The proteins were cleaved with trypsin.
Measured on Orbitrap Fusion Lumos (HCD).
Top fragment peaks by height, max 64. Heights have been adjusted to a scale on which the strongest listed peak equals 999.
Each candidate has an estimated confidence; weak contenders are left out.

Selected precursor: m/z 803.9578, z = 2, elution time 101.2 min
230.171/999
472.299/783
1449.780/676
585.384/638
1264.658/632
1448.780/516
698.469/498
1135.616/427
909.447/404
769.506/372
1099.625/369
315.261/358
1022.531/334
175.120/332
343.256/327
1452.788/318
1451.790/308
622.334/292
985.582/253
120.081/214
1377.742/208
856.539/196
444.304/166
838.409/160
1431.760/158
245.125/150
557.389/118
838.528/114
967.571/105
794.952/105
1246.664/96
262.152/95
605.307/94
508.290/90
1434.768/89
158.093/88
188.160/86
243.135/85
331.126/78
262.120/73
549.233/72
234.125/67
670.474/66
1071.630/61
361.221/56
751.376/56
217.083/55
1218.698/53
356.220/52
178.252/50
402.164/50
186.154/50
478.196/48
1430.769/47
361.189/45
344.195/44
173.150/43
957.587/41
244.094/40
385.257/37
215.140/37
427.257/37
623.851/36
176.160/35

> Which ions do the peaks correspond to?
imm(F)	120.081
y1-NH3	158.093
y1	175.120
internal EL-CO	215.140
internal SE	217.083
whole tag	230.171
internal NF-CO	234.125
internal EL	243.135
internal EN	244.094
y2-NH3	245.125
internal NF	262.120
y2	262.152
a1	315.261
internal SEN	331.126
b1	343.256
y3-NH3	344.195
internal ELI	356.220
internal NFV	361.189
y3	361.221
internal ASEN	402.164
internal ELIA	427.257
a2	444.304
b2	472.299
internal SENF	478.196
y4	508.290
a3	557.389
b3	585.384
y5-NH3	605.307
y5	622.334
a4	670.474
b4	698.469
y6	751.376
b5	769.506
p-H2O^2+	794.952
y7	838.409
b6-H2O	838.528
b6	856.539
y8	909.447
a7	957.587
b7-H2O	967.571
b7	985.582
y9	1022.531
a8	1071.630
b8	1099.625
y10	1135.616
y11	1264.658

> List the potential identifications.
* [TMT6plex]-IELIASENFVSR	very strong, 99%

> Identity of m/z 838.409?
The annotation at m/z 838.409 is y7, which stands for the last 7 residues (SENFVSR), charge 1+.